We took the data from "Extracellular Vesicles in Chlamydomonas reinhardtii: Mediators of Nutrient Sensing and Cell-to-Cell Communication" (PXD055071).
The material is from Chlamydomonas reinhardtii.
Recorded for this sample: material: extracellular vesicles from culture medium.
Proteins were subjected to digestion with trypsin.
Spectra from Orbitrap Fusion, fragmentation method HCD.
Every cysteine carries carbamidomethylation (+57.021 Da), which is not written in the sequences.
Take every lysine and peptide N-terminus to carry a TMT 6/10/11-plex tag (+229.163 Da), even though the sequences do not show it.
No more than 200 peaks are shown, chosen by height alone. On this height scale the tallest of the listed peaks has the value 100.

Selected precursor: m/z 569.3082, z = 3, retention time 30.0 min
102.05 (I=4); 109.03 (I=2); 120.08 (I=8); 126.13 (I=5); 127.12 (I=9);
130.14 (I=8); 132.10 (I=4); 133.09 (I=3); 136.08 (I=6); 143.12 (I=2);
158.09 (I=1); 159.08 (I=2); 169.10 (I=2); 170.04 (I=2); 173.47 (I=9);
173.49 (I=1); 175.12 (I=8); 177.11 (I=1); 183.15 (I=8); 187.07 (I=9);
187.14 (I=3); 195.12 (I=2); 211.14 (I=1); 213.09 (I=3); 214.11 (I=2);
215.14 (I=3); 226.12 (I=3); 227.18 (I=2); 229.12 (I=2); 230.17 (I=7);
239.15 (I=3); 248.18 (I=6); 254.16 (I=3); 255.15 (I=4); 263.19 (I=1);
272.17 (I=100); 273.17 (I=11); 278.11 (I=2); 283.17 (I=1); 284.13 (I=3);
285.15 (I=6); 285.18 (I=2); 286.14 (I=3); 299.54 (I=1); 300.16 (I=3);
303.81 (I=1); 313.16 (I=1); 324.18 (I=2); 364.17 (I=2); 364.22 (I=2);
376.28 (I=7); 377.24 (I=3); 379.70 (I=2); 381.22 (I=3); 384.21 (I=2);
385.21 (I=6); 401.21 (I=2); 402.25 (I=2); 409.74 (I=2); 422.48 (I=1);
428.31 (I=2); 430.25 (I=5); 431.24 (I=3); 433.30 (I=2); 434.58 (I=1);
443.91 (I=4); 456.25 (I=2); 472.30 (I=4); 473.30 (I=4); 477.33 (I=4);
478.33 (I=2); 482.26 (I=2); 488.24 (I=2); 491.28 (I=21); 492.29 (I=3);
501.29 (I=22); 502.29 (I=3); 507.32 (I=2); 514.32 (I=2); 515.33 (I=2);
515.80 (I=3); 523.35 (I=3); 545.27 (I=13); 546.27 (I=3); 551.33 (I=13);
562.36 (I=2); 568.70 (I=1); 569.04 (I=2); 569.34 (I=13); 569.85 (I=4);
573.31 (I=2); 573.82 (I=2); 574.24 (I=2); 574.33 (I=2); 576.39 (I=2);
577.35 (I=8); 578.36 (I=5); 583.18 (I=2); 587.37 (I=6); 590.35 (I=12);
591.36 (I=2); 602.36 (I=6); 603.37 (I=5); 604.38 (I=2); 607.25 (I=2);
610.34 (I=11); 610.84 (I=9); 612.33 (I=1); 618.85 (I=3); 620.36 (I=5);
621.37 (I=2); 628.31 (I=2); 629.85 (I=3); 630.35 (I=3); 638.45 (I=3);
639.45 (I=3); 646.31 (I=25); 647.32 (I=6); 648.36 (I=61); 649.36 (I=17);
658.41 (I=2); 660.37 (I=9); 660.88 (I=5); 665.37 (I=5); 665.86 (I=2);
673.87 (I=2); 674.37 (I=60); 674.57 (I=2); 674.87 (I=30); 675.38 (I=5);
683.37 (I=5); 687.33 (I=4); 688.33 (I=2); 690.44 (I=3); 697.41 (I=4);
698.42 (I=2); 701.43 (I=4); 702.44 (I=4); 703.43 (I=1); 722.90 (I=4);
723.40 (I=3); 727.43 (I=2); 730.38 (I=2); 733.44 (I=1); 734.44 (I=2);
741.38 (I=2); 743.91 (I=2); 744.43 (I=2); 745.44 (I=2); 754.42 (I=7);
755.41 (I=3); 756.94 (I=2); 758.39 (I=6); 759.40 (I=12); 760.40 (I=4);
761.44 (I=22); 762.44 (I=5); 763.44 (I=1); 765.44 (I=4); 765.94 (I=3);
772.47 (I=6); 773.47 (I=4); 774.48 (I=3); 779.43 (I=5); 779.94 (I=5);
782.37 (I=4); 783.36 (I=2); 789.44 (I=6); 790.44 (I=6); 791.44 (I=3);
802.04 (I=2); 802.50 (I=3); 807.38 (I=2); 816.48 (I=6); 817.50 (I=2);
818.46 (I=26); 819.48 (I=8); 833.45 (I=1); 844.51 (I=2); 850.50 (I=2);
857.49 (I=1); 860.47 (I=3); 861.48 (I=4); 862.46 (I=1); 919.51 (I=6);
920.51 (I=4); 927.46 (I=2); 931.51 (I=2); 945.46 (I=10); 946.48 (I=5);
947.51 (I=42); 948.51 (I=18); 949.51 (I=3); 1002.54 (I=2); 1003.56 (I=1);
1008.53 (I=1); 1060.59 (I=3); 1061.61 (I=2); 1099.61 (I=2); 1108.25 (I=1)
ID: AEAFIGELTGTDPR, probability 0.90
Modified residues: only the fixed ones; Molecular formula: C72[13C]4H121N18[15N]O25; Calculated monoisotopic mass: 1704.8886 Da; Explained intensity: 46%; Bonds covered: 11 of 13; Source protein: Malate dehydrogenase (CHLRE_10g423250v5, A8ICG9); Protein positions: 175-188; Organism: Chlamydomonas reinhardtii; Measured neutral mass: 1704.903 Da
Explained peaks: 102.05 = imm(E), 120.08 = imm(F), 126.13 = tag reporter, 127.12 = tag reporter, 130.14 = tag reporter, 158.09 = y1-NH3, 159.08 = internal TG, 175.12 = y1, 187.07 = internal GE, 187.14 = internal LT-CO, 213.09 = internal DP, 215.14 = internal LT, 230.17 = cleaved tag, 254.16 = y2-H2O, 255.15 = y2-NH3, 272.17 = y2, 273.17 = y2 iso1, 300.16 = internal IGE, 401.21 = internal GELT, 402.25 = a2, 430.25 = b2, 473.30 = a3, 488.24 = y4, 501.29 = b3, 545.27 = y5, 546.27 = y5 iso1, 620.36 = a4, 621.37 = a4 iso1, 628.31 = y6-H2O, 630.35 = b4-H2O, 646.31 = y6, 648.36 = b4, 649.36 = b4 iso1, 741.38 = y7-H2O, 759.40 = y7, 760.40 = y7 iso1, 761.44 = b5, 762.44 = b5 iso1, 763.44 = b5 iso2, 818.46 = b6, 919.51 = a7, 920.51 = a7 iso1, 927.46 = y9-H2O, 945.46 = y9, 947.51 = b7, 948.51 = b7 iso1, 949.51 = b7 iso2, 1060.59 = b8